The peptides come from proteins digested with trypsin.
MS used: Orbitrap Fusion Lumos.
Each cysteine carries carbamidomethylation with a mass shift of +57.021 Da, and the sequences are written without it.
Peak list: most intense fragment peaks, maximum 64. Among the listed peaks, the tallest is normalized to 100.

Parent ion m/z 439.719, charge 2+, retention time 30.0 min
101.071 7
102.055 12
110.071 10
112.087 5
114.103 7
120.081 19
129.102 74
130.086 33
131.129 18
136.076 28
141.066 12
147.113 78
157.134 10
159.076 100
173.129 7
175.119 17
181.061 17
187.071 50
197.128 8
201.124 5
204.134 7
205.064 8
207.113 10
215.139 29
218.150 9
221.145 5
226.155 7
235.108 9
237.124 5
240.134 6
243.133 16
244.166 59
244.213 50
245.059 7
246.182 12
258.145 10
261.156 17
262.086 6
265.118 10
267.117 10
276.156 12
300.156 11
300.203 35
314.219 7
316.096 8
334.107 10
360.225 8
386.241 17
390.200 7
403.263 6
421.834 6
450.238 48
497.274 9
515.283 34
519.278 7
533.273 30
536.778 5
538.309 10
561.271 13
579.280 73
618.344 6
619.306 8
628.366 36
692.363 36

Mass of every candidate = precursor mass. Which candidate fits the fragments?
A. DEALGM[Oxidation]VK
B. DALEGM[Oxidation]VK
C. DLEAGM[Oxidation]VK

Candidate B. Matched b and y fragment ions: 3 for A, 7 for B and 3 for C.

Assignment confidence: very high
Identified fragments: 147.113 = y1 +K, 246.182 = y2 +V, 450.238 = y4 +GM[Oxidation], 579.280 = y5 +E, 692.363 = y6 +L, 187.071 = b2 +DA, 300.156 = b3 +L, 129.102 = y1-18, 130.086 = y1-17, 386.241 = y4-64, 515.283 = y5-64, 561.271 = y5-18, 628.366 = y6-64, 159.076 = a2, 316.096 = int. EGM[Oxidation]-18, 334.107 = int. EGM[Oxidation], 102.055 = E immonium